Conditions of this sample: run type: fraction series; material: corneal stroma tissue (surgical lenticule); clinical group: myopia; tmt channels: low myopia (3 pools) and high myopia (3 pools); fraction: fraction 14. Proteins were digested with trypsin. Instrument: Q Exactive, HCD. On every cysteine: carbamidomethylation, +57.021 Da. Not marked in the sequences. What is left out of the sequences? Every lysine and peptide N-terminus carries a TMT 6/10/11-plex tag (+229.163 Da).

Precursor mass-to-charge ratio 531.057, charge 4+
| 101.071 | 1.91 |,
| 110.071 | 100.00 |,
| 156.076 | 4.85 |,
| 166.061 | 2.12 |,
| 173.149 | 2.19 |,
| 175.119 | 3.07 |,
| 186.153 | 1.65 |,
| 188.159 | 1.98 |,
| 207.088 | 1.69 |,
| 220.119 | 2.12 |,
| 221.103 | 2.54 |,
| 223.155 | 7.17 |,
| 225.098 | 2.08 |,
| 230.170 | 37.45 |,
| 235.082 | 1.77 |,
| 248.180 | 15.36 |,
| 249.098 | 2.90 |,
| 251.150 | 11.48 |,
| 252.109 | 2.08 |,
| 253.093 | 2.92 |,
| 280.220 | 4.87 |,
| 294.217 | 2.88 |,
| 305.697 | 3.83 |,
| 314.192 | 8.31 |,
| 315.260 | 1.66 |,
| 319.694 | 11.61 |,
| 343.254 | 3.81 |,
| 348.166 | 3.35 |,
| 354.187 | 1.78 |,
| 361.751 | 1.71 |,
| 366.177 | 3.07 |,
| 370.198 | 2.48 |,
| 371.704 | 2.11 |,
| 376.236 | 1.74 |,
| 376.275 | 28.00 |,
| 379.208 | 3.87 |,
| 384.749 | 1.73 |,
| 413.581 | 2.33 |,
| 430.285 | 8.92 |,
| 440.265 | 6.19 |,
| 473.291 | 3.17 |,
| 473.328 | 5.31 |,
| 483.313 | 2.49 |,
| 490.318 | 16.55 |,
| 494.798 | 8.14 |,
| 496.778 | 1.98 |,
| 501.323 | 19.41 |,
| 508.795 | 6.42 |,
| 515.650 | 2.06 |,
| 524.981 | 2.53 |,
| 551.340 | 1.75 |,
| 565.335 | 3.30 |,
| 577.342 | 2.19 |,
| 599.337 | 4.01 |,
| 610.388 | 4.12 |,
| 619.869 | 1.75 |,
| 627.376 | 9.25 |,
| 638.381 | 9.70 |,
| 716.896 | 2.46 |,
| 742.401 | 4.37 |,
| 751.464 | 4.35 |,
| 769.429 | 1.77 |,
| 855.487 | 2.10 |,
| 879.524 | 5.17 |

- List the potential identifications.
  - ISAHLQHLHLDHNK	very high

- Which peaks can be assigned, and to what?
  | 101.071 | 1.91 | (imm. Q),
| 110.071 | 100.00 | (imm. H),
| 156.076 | 4.85 | (unassigned),
| 166.061 | 2.12 | (unassigned),
| 173.149 | 2.19 | (unassigned),
| 175.119 | 3.07 | (unassigned),
| 186.153 | 1.65 | (unassigned),
| 188.159 | 1.98 | (unassigned),
| 207.088 | 1.69 | (unassigned),
| 220.119 | 2.12 | (unassigned),
| 221.103 | 2.54 | (unassigned),
| 223.155 | 7.17 | (internal HL-CO),
| 225.098 | 2.08 | (internal DH-CO),
| 230.170 | 37.45 | (cleaved tag),
| 235.082 | 1.77 | (unassigned),
| 248.180 | 15.36 | (unassigned),
| 249.098 | 2.90 | (unassigned),
| 251.150 | 11.48 | (internal HL),
| 252.109 | 2.08 | (internal HN),
| 253.093 | 2.92 | (internal DH),
| 280.220 | 4.87 | (unassigned),
| 294.217 | 2.88 | (unassigned),
| 305.697 | 3.83 | (unassigned),
| 314.192 | 8.31 | (y3++),
| 315.260 | 1.66 | (a1),
| 319.694 | 11.61 | (b4++),
| 343.254 | 3.81 | (b1),
| 348.166 | 3.35 | (unassigned),
| 354.187 | 1.78 | (unassigned),
| 361.751 | 1.71 | (unassigned),
| 366.177 | 3.07 | (internal HLD),
| 370.198 | 2.48 | (unassigned),
| 371.704 | 2.11 | (y4++),
| 376.236 | 1.74 | (b5++),
| 376.275 | 28.00 | (y1),
| 379.208 | 3.87 | (internal HLQ),
| 384.749 | 1.73 | (unassigned),
| 413.581 | 2.33 | (unassigned),
| 430.285 | 8.92 | (b2),
| 440.265 | 6.19 | (b6++),
| 473.291 | 3.17 | (y2-NH3),
| 473.328 | 5.31 | (a3),
| 483.313 | 2.49 | (b3-H2O),
| 490.318 | 16.55 | (y2),
| 494.798 | 8.14 | (unassigned),
| 496.778 | 1.98 | (y6++),
| 501.323 | 19.41 | (b3),
| 508.795 | 6.42 | (b7++),
| 515.650 | 2.06 | (unassigned),
| 524.981 | 2.53 | (unassigned),
| 551.340 | 1.75 | (unassigned),
| 565.335 | 3.30 | (b8++),
| 577.342 | 2.19 | (unassigned),
| 599.337 | 4.01 | (unassigned),
| 610.388 | 4.12 | (a4),
| 619.869 | 1.75 | (unassigned),
| 627.376 | 9.25 | (y3),
| 638.381 | 9.70 | (b4),
| 716.896 | 2.46 | (unassigned),
| 742.401 | 4.37 | (y4),
| 751.464 | 4.35 | (b5),
| 769.429 | 1.77 | (unassigned),
| 855.487 | 2.10 | (y5),
| 879.524 | 5.17 | (b6)